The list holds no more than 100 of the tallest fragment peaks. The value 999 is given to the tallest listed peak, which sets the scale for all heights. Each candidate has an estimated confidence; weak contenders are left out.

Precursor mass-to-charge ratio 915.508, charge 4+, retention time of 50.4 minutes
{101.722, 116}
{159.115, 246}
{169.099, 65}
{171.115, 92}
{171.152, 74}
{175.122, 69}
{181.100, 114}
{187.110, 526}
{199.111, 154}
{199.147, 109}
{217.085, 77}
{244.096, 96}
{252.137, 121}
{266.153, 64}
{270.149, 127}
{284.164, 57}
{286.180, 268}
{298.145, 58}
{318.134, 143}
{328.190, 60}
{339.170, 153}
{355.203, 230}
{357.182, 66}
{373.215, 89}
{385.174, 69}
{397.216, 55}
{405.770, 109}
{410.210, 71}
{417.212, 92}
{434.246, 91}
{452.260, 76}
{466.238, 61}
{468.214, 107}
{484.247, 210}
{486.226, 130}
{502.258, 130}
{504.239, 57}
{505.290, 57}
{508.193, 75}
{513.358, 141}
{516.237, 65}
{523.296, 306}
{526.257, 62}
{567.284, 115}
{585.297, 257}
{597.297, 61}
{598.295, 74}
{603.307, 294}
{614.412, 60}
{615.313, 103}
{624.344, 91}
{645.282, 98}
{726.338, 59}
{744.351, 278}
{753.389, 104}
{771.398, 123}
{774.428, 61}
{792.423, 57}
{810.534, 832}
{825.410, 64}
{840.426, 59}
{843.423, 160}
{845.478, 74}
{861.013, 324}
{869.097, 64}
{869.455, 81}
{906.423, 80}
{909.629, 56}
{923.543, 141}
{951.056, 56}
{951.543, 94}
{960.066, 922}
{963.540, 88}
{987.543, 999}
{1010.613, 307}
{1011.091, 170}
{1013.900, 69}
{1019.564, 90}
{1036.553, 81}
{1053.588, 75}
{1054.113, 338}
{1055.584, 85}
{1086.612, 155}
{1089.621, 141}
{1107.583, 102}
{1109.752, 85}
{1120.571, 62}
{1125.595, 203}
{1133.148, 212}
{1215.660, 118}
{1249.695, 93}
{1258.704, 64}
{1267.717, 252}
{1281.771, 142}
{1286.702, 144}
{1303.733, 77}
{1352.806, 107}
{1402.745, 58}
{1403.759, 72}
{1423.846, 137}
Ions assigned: 513.358 y4, 614.412 y5 +T, 810.534 y7 +PV, 405.770 y7^2, 1281.771 y12, 1352.806 y13 +A, 1423.846 y14 +A, 861.013 y17^2 +PTV, 960.066 y19^2 +PT, 1054.113 y21^2 +ST, 1089.621 y22^2 +A, 1133.148 y23^2 +S, 1267.717 y26^2 +PTA, 845.478 y26^3, 963.540 y30^3, 187.110 b2 +SV, 286.180 b3 +V, 373.215 b4 +S, 502.258 b5 +E, 603.307 b6 +T, 771.398 b8 +PA, 1125.595 b12, 951.056 y19-H2O^2, 1258.704 y26-H2O^2, 169.099 b2-H2O, 355.203 b4-H2O, 484.247 b5-H2O, 585.297 b6-H2O, 753.389 b8-H2O, 1036.553 b11-H2O, 1107.583 b12-H2O, 159.115 a2, 171.115 int. VA, 181.100 int. TP-H2O, 199.111 int. TP, 217.085 int. SE, 244.096 int. AGD, 252.137 int. TPA-H2O, 266.153 int. PAP, 270.149 int. TPA, 284.164 int. PSV, 318.134 int. SET, 357.182 int. PTAS, 397.216 int. TPTP, 452.260 int. PAPSV, 523.296 int. PAPSVA
Possible peptides:
* SVVSETPAPSVAPTASASTPTPTVAAGDVTVPVTPIRK: highly likely
Modified residues: none
Elemental formula: C160H268N42O55
Calculated mass: 3657.9465 Da
Bonds covered: 18 of 37
Neutral mass: 3658.003 Da
Residues the ladder does not order: S1-V2, P7-A8, P9-A12, P13-A15, S18-T19, P20-T21, P22-V24, G27-V31, P32-V33, P35-K38
Probable co-eluting peptide: VVESEAEVPLAM[Oxidation]AEALR (2+), giving 175.122 y1, 199.147 b2, 328.190 b3, 744.351 b7, 843.423 b8, 987.543 y9, 1086.612 y10, 1215.660 y11, 1286.702 y12

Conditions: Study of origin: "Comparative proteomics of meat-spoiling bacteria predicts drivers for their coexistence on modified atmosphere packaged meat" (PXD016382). Conditions of this sample: material: bacterial cells; medium: meat simulation medium; time: exponential growth phase. For digestion, trypsin was used. The instrument was Q Exactive HF-X, and the fragmentation method was HCD.